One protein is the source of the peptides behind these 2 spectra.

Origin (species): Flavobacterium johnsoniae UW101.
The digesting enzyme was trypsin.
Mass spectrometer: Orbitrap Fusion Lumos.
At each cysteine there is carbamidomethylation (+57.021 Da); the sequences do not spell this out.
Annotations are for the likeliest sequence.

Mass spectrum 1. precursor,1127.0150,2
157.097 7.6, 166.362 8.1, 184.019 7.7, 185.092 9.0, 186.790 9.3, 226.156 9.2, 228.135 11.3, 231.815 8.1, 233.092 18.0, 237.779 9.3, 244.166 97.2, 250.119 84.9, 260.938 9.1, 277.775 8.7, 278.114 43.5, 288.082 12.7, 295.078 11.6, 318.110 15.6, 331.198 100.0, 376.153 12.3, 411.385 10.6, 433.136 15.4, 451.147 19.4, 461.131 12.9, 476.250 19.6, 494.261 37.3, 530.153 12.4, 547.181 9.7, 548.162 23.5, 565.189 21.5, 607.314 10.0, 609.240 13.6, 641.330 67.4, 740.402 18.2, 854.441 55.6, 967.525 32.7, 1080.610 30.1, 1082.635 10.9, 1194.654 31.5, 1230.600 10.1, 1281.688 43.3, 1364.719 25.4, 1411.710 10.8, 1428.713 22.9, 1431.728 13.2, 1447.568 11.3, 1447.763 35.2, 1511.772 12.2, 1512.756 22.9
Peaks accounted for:
157.097 → internal SP-CO
185.092 → internal SP
226.156 → y2-H2O
228.135 → internal NL
244.166 → y2
250.119 → a2
278.114 → b2
288.082 → internal GDD
295.078 → internal M[+15.9949]M[+15.9949]
318.110 → b3-NH3
331.198 → y3
376.153 → internal DIM[+15.9949]
433.136 → b4-NH3
451.147 → internal YGDD
476.250 → y4-H2O
494.261 → y4
547.181 → b5-H2O
548.162 → b5-NH3
565.189 → b5
641.330 → y5
740.402 → y6
854.441 → y7
967.525 → y8
1080.610 → y9
1194.654 → y10
1281.688 → y11
1364.719 → y12-CH4SO
1428.713 → y12
Proposed sequence: NYGDDIM[+15.9949]M[+15.9949]SNLLNVFYSPK
Probability: 0.99

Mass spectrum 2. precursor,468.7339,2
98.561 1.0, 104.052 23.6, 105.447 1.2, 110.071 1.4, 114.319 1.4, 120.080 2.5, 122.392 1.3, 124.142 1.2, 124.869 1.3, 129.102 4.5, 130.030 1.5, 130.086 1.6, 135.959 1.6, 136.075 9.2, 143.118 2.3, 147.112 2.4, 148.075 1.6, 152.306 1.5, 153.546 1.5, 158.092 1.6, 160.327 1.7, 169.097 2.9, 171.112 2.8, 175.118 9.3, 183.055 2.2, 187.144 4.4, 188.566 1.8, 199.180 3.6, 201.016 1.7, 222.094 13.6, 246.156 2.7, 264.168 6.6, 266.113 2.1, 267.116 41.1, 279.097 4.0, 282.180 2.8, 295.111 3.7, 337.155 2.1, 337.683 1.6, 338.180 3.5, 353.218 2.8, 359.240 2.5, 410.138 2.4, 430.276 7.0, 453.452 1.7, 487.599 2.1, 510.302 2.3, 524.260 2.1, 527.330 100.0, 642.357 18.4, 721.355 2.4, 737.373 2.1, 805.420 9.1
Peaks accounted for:
104.052 → imm(M)
136.075 → imm(Y)
158.092 → y1-NH3
169.097 → internal PA
175.118 → y1
246.156 → y2
264.168 → y5^2
267.116 → a2
279.097 → internal YD
282.180 → internal PAI
295.111 → b2
353.218 → internal PAIA
359.240 → y3
410.138 → b3
430.276 → y4
510.302 → y5-NH3
527.330 → y5
642.357 → y6
805.420 → y7
Proposed sequence: MYDPAIAR
Probability: 0.99

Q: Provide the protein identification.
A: DUF6443 domain-containing protein (Fjoh_2668, A5FGI4).